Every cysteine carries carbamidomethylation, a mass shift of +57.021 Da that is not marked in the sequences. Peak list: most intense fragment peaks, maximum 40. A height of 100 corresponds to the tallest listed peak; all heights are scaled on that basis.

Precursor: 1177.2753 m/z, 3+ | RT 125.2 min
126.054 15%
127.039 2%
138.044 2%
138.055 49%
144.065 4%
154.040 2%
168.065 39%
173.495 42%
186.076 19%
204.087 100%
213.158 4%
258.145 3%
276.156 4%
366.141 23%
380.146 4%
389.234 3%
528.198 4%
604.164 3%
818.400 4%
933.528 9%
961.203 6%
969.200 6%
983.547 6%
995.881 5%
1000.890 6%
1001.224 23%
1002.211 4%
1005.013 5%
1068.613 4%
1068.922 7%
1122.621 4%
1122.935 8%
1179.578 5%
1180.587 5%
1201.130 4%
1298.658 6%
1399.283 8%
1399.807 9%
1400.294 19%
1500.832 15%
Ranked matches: no reliable match
Precursor neutral mass: 3528.804 Da

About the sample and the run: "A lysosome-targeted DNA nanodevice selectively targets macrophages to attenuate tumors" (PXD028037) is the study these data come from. Organism of origin: Mus musculus. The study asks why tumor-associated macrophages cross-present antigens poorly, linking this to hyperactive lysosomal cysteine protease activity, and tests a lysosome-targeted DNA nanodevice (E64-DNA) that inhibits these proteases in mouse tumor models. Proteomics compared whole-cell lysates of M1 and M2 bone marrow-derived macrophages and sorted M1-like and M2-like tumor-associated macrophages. Protease used: trypsin. The fragmentation method was HCD, and the measurements were made on Orbitrap Fusion Lumos.